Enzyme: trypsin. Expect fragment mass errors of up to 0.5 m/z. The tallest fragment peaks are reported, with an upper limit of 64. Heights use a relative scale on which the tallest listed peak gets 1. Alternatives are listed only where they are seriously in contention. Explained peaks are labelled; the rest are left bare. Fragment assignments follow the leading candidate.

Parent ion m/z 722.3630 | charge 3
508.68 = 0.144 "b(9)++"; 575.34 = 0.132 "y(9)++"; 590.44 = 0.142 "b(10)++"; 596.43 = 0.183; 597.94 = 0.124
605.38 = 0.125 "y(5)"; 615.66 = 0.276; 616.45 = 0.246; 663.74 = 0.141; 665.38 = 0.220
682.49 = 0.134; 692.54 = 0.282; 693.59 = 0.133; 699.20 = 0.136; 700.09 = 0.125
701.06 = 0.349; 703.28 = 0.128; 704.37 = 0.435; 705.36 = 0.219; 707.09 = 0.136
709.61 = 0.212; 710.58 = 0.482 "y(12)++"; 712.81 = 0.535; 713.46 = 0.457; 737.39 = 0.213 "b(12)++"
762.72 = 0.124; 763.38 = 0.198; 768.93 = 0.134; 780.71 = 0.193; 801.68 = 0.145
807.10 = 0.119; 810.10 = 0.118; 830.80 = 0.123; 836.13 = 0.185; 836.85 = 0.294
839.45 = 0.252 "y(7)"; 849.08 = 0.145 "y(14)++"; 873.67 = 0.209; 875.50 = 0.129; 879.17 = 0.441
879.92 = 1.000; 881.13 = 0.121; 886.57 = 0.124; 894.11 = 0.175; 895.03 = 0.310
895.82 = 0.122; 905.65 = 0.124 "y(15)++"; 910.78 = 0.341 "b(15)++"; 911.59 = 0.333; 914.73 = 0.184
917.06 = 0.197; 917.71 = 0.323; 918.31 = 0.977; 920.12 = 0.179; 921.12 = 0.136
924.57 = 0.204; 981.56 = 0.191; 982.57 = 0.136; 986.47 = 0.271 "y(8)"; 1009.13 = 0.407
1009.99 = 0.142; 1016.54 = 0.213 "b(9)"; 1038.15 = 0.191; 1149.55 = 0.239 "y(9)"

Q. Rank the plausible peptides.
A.
* QQVLYNGNVYFFSPYPTK, probability 0.99

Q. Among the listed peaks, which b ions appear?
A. b9, b10, b12 and b15.

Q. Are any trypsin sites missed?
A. None present.